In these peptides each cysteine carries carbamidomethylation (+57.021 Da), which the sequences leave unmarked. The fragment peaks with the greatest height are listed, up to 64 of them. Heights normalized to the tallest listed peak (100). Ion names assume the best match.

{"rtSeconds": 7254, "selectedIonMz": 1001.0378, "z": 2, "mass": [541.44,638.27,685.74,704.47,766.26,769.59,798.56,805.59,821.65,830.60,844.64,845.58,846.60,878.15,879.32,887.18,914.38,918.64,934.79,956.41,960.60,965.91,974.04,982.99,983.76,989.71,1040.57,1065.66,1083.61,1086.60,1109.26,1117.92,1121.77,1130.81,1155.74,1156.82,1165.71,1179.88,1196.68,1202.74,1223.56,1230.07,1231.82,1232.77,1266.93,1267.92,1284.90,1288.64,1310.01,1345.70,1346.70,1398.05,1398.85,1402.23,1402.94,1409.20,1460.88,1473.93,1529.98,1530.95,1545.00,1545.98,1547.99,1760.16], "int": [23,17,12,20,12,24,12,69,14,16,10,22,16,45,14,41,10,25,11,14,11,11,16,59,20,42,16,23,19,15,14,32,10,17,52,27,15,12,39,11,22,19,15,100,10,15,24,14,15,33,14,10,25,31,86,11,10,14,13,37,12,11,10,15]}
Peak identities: y5 at 541.44, y6 at 704.47, y7 at 805.59, y8 at 918.64, y9 at 989.71, y10 at 1117.92, y11 at 1232.77, y12 at 1345.70, y13 at 1402.94, y14 at 1473.93, y15 at 1530.95, y15^2+ at 766.26, y16^2+ at 830.60, y17^2+ at 887.18, b8 at 769.59, b11 at 1083.61, b12 at 1196.68, b14 at 1460.88, b15 at 1547.99, b17 at 1760.16, y17-H2O^2+ at 878.15, b11-H2O at 1065.66, y12 M+1 at 1346.70
Likeliest peptide: EVLEGAGLDQAITYSLVSK(+8.01)
Match confidence: 0.99
Monoisotopic mass: 2000.0557 Da
Explained intensity: 52%

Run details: Sample origin: Staphylococcus aureus subsp. aureus str. Newman. The digest was prepared with trypsin. The spectra were recorded with CID fragmentation. Fragment m/z values are accurate only to about 0.5.